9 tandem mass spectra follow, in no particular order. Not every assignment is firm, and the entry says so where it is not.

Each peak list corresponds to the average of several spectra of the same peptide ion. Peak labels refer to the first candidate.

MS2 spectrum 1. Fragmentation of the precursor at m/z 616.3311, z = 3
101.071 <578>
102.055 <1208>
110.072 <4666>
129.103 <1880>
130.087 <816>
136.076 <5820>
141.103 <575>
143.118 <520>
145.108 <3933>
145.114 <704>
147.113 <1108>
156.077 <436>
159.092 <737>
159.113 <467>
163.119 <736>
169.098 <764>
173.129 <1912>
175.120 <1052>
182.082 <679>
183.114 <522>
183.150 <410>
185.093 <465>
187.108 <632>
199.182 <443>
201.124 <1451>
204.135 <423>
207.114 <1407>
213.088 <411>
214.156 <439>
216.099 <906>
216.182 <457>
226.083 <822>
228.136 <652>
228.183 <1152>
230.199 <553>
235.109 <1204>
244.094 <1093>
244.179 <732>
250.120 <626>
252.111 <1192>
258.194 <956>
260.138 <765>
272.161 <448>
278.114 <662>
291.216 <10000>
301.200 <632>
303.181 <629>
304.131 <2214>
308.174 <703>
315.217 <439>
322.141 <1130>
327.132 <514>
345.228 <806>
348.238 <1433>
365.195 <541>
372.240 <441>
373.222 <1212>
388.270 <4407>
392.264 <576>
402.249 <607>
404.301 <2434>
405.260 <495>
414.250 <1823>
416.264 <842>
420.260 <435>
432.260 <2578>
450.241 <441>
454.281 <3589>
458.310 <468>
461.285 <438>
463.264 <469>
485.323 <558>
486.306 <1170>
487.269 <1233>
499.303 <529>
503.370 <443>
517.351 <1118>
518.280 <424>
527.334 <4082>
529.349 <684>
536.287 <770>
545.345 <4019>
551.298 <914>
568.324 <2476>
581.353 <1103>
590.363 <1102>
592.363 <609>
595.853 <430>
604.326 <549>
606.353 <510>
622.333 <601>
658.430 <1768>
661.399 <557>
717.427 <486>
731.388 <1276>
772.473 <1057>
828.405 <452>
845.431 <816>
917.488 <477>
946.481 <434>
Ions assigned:
- 291.216: y(1)+
- 454.281: y(2)+
- 568.324: y(3)+
- 731.388: y(4)+
- 845.431: y(5)+
- 946.481: y(6)+
- 244.179: b(1)+
- 345.228: b(2)+
- 432.260: b(3)+
- 545.345: b(4)+
- 658.430: b(5)+
- 772.473: b(6)+
- 551.298: y(3)-NH3+
- 828.405: y(5)-NH3+
- 414.250: b(3)-H2O+
- 527.334: b(4)-H2O+
- 216.182: a(1)+
- 517.351: a(4)+
- 102.055: immonium E
- 136.076: immonium Y
- 145.108: whole tag
Sequence: [iTRAQ4plex]-VTSLINETNYNYK[iTRAQ4plex], probability 0.99
Elemental formula: C77[13C]6H131N19[15N]2O26
Explained intensity: 42%
Protein: GRIP and coiled-coil domain-containing protein (PF3D7_0305200, O97237)

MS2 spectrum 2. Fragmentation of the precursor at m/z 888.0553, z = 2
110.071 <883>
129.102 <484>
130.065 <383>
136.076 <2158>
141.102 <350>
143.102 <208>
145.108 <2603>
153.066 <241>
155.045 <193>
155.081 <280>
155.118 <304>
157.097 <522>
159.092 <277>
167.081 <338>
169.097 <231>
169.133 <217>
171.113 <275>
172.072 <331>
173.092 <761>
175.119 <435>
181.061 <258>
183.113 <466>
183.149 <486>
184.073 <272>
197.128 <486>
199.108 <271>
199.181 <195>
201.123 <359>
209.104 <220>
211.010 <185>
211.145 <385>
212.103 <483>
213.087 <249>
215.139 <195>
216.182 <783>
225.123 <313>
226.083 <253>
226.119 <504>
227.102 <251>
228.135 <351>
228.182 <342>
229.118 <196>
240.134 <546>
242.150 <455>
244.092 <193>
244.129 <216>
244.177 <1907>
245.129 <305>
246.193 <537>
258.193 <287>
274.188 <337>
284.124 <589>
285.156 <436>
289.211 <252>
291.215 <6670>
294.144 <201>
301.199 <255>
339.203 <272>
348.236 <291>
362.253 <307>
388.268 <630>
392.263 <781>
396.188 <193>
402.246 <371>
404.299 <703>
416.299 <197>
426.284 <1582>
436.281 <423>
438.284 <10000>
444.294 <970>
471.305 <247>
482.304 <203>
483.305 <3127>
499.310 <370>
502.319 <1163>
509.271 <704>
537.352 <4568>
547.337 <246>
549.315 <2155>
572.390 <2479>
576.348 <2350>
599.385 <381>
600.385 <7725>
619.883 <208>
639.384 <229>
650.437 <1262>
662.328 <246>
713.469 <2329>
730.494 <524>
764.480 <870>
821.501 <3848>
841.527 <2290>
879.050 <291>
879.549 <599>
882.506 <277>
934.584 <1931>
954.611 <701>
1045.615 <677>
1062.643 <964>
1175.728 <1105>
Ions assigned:
- 291.215: y(1)+
- 438.284: y(2)+
- 537.352: y(3)+
- 650.437: y(4)+
- 764.480: y(5)+
- 821.501: y(6)+
- 934.584: y(7)+
- 1062.643: y(8)+
- 1175.728: y(9)+
- 244.177: b(1)+
- 444.294: b(3)+
- 600.385: b(5)+
- 713.469: b(6)+
- 841.527: b(7)+
- 954.611: b(8)+
- 274.188: y(1)-NH3+
- 1045.615: y(8)-NH3+
- 426.284: b(3)-H2O+
- 483.305: b(4)-H2O+
- 216.182: a(1)+
- 416.299: a(3)+
- 572.390: a(5)+
- 879.050: precursor-H2O++
- 879.549: precursor-NH3++
- 129.102: GV-CO internal
- 157.097: GV internal
- 171.113: LG internal
- 172.072: GN internal
- 183.113: IS-H2O internal
- 201.123: IS internal
- 226.119: SGV-H2O internal
- 228.135: NI internal
- 242.150: LQ internal
- 244.129: SGV internal
- 285.156: LGN internal
- 145.108: whole tag
Sequence: [iTRAQ4plex]-VISGVLQLGNIVFK[iTRAQ4plex], probability 0.99
Elemental formula: C78[13C]6H143N19[15N]2O20
Explained intensity: 69%

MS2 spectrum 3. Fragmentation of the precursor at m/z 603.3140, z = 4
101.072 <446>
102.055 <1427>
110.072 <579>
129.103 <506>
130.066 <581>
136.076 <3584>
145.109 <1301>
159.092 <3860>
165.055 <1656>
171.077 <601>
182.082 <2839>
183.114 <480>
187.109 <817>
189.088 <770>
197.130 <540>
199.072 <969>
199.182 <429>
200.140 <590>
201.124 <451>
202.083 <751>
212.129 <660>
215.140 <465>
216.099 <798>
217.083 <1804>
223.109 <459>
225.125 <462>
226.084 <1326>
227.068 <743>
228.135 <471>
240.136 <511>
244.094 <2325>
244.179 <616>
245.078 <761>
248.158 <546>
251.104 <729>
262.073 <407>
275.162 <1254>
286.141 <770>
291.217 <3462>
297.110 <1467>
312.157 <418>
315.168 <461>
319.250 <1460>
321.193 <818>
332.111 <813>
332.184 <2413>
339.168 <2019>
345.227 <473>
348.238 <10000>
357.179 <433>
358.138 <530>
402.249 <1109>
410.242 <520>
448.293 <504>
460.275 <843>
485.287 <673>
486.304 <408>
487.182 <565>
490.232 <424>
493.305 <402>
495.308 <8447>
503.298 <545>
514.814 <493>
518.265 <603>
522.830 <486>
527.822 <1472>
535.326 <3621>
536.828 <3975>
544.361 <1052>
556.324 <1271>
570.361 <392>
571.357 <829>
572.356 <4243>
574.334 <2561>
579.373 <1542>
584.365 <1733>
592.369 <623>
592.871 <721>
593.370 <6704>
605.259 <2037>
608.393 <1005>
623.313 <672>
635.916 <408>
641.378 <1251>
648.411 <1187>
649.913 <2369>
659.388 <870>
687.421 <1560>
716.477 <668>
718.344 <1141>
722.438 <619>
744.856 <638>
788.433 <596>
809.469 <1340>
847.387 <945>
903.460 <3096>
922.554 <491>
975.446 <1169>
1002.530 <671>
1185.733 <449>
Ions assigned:
- 291.217: y(1)+
- 348.238: y(2)+
- 495.308: y(3)+
- 248.158: y(3)++
- 608.393: y(4)+
- 722.438: y(5)+
- 809.469: y(6)+
- 922.554: y(7)+
- 244.179: b(1)+
- 345.227: b(2)+
- 572.356: b(4)+
- 659.388: b(5)+
- 788.433: b(6)+
- 903.460: b(7)+
- 1002.530: b(8)+
- 641.378: b(5)-H2O+
- 544.361: a(4)+
- 315.168: NLS internal
- 332.111: SED internal
- 339.168: NEL-H2O internal
- 357.179: NEL internal
- 358.138: NEN internal
- 487.182: NENE internal
- 102.055: immonium E
- 145.109: whole tag
Sequence: [iTRAQ4plex]-VTNLSEDVNENELSNLFGK[iTRAQ4plex], probability 0.99
Elemental formula: C98[13C]6H168N26[15N]2O37
Explained intensity: 35%

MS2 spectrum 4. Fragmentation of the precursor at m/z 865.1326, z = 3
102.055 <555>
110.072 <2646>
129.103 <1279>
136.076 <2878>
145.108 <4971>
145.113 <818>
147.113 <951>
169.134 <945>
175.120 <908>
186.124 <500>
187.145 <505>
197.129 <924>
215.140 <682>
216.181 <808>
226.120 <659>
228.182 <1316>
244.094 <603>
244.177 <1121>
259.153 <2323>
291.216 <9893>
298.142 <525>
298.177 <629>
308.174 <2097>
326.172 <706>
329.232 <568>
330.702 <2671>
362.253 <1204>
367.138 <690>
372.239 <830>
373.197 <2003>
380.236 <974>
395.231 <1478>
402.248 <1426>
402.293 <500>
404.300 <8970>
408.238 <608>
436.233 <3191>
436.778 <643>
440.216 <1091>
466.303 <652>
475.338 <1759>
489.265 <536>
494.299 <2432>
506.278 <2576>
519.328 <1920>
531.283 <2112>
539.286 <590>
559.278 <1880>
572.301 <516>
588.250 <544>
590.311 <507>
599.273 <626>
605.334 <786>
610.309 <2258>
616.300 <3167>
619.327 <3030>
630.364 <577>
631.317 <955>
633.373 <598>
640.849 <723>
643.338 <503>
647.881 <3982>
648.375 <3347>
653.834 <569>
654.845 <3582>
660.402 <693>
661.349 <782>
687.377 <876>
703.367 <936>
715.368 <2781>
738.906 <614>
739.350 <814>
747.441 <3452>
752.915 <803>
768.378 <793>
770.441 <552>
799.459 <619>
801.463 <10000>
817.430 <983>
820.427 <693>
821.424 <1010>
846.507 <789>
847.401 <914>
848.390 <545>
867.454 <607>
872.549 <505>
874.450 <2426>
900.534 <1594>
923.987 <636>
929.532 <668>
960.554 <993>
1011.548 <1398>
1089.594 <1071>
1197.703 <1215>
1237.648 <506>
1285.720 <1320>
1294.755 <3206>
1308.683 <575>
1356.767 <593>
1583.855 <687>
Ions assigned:
- 291.216: y(1)+
- 404.300: y(2)+
- 519.328: y(3)+
- 648.375: y(4)+
- 747.441: y(5)+
- 846.507: y(6)+
- 960.554: y(7)+
- 1089.594: y(8)+
- 1285.720: y(10)+
- 1356.767: y(11)+
- 244.177: b(1)+
- 610.309: b(4)+
- 739.350: b(5)+
- 1011.548: b(6)+
- 506.278: b(6)++
- 1237.648: b(8)+
- 619.327: b(8)++
- 1308.683: b(9)+
- 654.845: b(9)++
- 703.367: b(10)++
- 817.430: b(12)++
- 874.450: b(13)++
- 923.987: b(14)++
- 630.364: y(4)-H2O+
- 216.181: a(1)+
- 298.142: PEA internal
- 326.172: PVE internal
- 367.138: HND internal
- 440.216: PVEN internal
- 539.286: PVENV internal
- 631.317: NDEK[iTRAQ4plex] internal
- 102.055: immonium E
- 110.072: immonium H
- 145.108: whole tag
Sequence: [iTRAQ4plex]-VHNDEK[iTRAQ4plex]PEAPVENVVEDLK[iTRAQ4plex], probability 0.99
Elemental formula: C105[13C]9H185N28[15N]3O37
Explained intensity: 44%

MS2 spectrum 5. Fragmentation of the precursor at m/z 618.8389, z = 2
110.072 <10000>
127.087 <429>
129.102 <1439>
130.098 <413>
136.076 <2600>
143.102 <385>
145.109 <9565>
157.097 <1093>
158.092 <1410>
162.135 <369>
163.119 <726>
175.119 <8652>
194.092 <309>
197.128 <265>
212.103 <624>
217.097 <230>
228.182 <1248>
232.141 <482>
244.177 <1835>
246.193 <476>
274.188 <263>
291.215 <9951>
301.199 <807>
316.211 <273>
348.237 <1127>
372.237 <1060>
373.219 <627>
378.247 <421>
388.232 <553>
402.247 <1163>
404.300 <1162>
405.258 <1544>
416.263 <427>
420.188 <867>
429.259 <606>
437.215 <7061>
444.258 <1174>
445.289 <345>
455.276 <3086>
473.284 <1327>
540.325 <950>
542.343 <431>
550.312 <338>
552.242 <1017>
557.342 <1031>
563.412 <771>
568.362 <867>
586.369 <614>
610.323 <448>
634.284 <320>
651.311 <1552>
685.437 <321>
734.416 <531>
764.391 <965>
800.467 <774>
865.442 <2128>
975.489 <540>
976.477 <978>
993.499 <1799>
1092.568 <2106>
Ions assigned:
- 175.119: y(1)+
- 437.215: y(3)+
- 552.242: y(4)+
- 651.311: y(5)+
- 764.391: y(6)+
- 865.442: y(7)+
- 993.499: y(8)+
- 244.177: b(1)+
- 372.237: b(2)+
- 473.284: b(3)+
- 586.369: b(4)+
- 685.437: b(5)+
- 800.467: b(6)+
- 158.092: y(1)-NH3+
- 420.188: y(3)-NH3+
- 634.284: y(5)-NH3+
- 975.489: y(8)-H2O+
- 976.477: y(8)-NH3+
- 455.276: b(3)-H2O+
- 568.362: b(4)-H2O+
- 445.289: a(3)+
- 610.323: precursor-NH3++
- 145.109: whole tag
Sequence: [iTRAQ4plex]-VQTIVDFDR, probability 0.99
Elemental formula: C52[13C]3H89N14[15N]O17
Explained intensity: 50%

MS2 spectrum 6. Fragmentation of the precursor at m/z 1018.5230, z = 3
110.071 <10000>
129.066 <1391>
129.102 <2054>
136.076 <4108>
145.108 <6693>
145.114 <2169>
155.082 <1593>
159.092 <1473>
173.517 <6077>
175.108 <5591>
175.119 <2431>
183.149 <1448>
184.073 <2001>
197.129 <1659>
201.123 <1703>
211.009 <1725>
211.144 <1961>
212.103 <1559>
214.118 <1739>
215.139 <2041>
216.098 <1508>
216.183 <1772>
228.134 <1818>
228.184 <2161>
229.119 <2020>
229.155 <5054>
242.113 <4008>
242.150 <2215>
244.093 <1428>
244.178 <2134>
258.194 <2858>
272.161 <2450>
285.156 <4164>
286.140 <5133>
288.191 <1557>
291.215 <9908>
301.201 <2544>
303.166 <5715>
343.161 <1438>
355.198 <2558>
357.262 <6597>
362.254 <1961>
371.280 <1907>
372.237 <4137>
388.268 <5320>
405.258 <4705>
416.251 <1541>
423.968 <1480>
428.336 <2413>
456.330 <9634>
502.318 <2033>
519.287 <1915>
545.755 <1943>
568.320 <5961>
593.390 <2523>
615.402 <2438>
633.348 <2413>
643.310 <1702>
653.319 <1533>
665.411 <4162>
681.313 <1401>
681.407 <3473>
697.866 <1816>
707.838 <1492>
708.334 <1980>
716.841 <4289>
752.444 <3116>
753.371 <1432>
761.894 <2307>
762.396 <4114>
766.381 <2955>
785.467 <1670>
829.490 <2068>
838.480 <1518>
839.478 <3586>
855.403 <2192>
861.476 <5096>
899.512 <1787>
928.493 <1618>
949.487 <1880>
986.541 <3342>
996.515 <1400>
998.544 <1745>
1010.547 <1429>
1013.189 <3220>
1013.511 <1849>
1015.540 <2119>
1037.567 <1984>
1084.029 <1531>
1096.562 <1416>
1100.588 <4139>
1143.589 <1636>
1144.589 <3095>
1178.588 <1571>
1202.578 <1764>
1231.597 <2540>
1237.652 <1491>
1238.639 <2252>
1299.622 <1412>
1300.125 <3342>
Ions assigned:
- 291.215: y(1)+
- 405.258: y(2)+
- 568.320: y(3)+
- 681.407: y(4)+
- 752.444: y(5)+
- 839.478: y(6)+
- 986.541: y(7)+
- 1100.588: y(8)+
- 1237.652: y(9)+
- 1202.578: y(18)++
- 1299.622: y(20)++
- 244.178: b(1)+
- 357.262: b(2)+
- 456.330: b(3)+
- 593.390: b(4)+
- 1037.567: b(8)+
- 519.287: b(8)++
- 633.348: b(10)++
- 697.866: b(11)++
- 761.894: b(12)++
- 288.191: b(4)-H2O++
- 216.183: a(1)+
- 428.336: a(3)+
- 272.161: SAL internal
- 343.161: NVE internal
- 110.071: immonium H
- 136.076: immonium Y
- 145.108: whole tag
- 762.396: b(12)++ isotope
- 1238.639: y(9)+ isotope
- 1300.125: y(20)++ isotope
Sequence: [iTRAQ4plex]-VLVHGC[Carbamidomethyl]LNVEEQFFHNFSALYNK[iTRAQ4plex], probability 0.99
Elemental formula: C135[13C]6H209N35[15N]2O37S
Explained intensity: 41%

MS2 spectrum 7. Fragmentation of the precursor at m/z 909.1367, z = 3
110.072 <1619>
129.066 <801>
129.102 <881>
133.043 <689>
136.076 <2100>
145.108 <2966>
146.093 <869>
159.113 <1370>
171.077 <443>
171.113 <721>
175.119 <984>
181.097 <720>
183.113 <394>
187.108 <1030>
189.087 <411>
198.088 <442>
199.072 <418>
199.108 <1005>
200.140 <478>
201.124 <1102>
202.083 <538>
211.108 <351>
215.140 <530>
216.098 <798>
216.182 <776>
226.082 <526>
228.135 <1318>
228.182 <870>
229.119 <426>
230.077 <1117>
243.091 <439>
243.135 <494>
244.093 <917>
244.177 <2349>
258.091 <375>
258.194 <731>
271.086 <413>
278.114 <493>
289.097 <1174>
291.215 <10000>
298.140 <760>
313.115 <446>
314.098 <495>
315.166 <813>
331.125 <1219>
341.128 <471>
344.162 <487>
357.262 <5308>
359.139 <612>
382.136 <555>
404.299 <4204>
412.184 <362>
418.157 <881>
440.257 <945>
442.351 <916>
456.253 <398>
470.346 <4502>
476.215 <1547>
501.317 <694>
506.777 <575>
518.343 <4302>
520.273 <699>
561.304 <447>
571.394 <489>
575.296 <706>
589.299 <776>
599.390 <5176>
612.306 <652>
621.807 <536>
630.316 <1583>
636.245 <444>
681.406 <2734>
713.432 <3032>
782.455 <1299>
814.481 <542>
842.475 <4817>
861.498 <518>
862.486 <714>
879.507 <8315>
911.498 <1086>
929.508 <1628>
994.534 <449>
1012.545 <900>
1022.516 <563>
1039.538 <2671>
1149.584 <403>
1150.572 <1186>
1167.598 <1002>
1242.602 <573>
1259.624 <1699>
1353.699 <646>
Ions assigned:
- 291.215: y(1)+
- 404.299: y(2)+
- 518.343: y(3)+
- 681.406: y(4)+
- 782.455: y(5)+
- 879.507: y(6)+
- 440.257: y(6)++
- 1039.538: y(7)+
- 520.273: y(7)++
- 1167.598: y(8)+
- 1353.699: y(10)+
- 244.177: b(1)+
- 357.262: b(2)+
- 470.346: b(3)+
- 599.390: b(4)+
- 713.432: b(5)+
- 842.475: b(6)+
- 929.508: b(7)+
- 1259.624: b(10)+
- 501.317: y(3)-NH3+
- 861.498: y(6)-H2O+
- 862.486: y(6)-NH3+
- 1022.516: y(7)-NH3+
- 1149.584: y(8)-H2O+
- 1150.572: y(8)-NH3+
- 575.296: y(8)-H2O++
- 911.498: b(7)-H2O+
- 1012.545: b(8)-H2O+
- 1242.602: b(10)-NH3+
- 216.182: a(1)+
- 442.351: a(3)+
- 571.394: a(4)+
- 814.481: a(6)+
- 159.113: SV-CO internal
- 171.077: ST-H2O internal
- 171.113: PT-CO internal
- 181.097: PT-H2O internal
- 183.113: IS-H2O internal
- 187.108: SV internal
- 189.087: ST internal
- 198.088: TN-H2O internal
- 199.108: PT internal
- 200.140: VQ-CO internal
- 201.124: IS internal
- 202.083: ND-CO internal
- 215.140: IE-CO internal
- 216.098: TN internal
- 226.082: EN-H2O internal
- 228.135: VQ internal
- 229.119: DI internal
- 230.077: ND internal
- 243.135: IE internal
- 244.093: EN internal
- 258.091: C[Carbamidomethyl]P internal
- 278.114: YN internal
- 289.097: QC[Carbamidomethyl] internal
- 313.115: NES-H2O internal
- 315.166: SVQ internal
- 331.125: NES internal
- 341.128: C[Carbamidomethyl]PT-H2O internal
- 359.139: C[Carbamidomethyl]PT internal
- 418.157: STND internal
- 476.215: PTYN internal
- 589.299: PTYNI internal
- 133.043: immonium C(cam)
- 136.076: immonium Y
- 145.108: whole tag
Sequence: [iTRAQ4plex]-VIIENESTNDISVQC[Carbamidomethyl]PTYNIK[iTRAQ4plex], probability 0.99
Elemental formula: C112[13C]6H193N29[15N]2O40S
Explained intensity: 87%
Protein: High molecular weight rhoptry protein 3 (RhopH3, Q8I395)

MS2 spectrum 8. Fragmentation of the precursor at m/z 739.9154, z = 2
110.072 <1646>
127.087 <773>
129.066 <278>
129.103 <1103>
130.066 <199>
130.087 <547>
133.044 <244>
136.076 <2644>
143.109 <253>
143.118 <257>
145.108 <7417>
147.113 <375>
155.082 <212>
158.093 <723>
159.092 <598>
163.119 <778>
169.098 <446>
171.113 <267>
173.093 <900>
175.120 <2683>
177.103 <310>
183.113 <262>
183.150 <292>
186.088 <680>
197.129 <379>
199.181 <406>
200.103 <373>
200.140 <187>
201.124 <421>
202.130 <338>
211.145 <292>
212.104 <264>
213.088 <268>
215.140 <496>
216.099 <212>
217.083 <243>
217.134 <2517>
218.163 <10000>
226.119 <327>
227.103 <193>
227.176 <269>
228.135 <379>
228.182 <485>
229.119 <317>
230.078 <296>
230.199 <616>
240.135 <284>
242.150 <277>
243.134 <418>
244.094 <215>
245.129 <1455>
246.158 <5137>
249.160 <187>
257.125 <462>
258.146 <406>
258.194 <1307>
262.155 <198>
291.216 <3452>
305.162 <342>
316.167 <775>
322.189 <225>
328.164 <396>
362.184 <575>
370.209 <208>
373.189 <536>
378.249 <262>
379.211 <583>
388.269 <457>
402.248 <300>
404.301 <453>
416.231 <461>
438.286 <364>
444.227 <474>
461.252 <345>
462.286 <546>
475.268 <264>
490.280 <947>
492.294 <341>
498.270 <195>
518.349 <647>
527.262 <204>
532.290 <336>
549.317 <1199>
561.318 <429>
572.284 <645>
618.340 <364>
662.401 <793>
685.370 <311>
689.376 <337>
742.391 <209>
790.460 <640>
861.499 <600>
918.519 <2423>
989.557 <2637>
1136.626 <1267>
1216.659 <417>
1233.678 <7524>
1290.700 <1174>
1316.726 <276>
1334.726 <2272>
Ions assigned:
- 175.120: y(1)+
- 322.189: y(2)+
- 379.211: y(3)+
- 492.294: y(4)+
- 549.317: y(5)+
- 662.401: y(6)+
- 790.460: y(7)+
- 861.499: y(8)+
- 918.519: y(9)+
- 989.557: y(10)+
- 1136.626: y(11)+
- 1233.678: y(12)+
- 246.158: b(1)+
- 490.280: b(3)+
- 561.318: b(4)+
- 618.340: b(5)+
- 689.376: b(6)+
- 158.093: y(1)-NH3+
- 305.162: y(2)-NH3+
- 362.184: y(3)-NH3+
- 475.268: y(4)-NH3+
- 532.290: y(5)-NH3+
- 1216.659: y(12)-NH3+
- 218.163: a(1)+
- 462.286: a(3)+
- 129.066: AG internal
- 143.118: LG-CO internal
- 171.113: LG internal
- 200.103: AQ internal
- 217.134: PF-CO internal
- 228.135: GLG internal
- 242.150: QL internal
- 245.129: PF internal
- 257.125: GAQ internal
- 316.167: PFA internal
- 328.164: AGAQ internal
- 370.209: GAQL internal
- 373.189: PFAG internal
- 444.227: PFAGA internal
- 572.284: PFAGAQ internal
- 145.108: whole tag
Sequence: [iTRAQ4plex]-TPFAGAQLGLGFR, probability 0.99
Elemental formula: C66[13C]3H107N18[15N]O17
Explained intensity: 64%

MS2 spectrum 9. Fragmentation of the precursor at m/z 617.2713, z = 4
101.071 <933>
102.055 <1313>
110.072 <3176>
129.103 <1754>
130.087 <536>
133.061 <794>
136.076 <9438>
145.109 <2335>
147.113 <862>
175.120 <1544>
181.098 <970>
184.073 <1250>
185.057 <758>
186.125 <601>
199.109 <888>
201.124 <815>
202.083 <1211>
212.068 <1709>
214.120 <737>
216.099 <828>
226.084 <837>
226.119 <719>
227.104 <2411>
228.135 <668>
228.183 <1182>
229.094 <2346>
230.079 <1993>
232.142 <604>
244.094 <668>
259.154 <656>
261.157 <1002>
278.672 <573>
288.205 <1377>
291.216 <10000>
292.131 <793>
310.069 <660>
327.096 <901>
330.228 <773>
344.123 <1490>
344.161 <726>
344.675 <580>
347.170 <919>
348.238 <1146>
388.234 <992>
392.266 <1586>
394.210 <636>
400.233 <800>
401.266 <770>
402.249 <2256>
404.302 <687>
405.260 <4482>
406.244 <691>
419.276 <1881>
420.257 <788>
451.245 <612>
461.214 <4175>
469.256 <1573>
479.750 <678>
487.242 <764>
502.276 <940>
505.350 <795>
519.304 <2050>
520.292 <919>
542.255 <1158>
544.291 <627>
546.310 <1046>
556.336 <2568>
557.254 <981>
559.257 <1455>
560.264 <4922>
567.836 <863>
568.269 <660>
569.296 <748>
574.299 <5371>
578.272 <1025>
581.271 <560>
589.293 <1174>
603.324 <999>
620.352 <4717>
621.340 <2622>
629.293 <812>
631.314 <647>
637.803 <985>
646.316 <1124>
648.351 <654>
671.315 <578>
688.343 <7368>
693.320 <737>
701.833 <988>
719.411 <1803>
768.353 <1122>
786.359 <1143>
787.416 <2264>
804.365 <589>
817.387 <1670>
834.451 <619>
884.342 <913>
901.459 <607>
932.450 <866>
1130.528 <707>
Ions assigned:
- 291.216: y(1)+
- 419.276: y(2)+
- 556.336: y(3)+
- 278.672: y(3)++
- 589.293: y(8)++
- 646.316: y(9)++
- 884.342: b(6)+
- 401.266: y(2)-H2O+
- 402.249: y(2)-NH3+
- 479.750: y(6)-H2O++
- 637.803: y(9)-NH3++
- 701.833: y(10)-NH3++
- 400.233: b(3)-H3PO4+
- 560.264: b(4)-H3PO4+
- 786.359: b(6)-H3PO4+
- 557.254: QYHQ internal
- 101.071: immonium Q
- 102.055: immonium E
- 110.072: immonium H
- 136.076: immonium Y
- 145.109: whole tag
Sequence: [iTRAQ4plex]-VSS[Phospho]C[Carbamidomethyl]PEYQNSNEQYHQK[iTRAQ4plex], probability 0.50 / [iTRAQ4plex]-VS[Phospho]SC[Carbamidomethyl]PEYQNSNEQYHQK[iTRAQ4plex], probability 0.35 / [iTRAQ4plex]-VSSC[Carbamidomethyl]PEY[Phospho]QNSNEQYHQK[iTRAQ4plex], probability 0.10
These differ only in where the modification sits.

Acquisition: Sample organism: Plasmodium falciparum. Acquired with HCD fragmentation.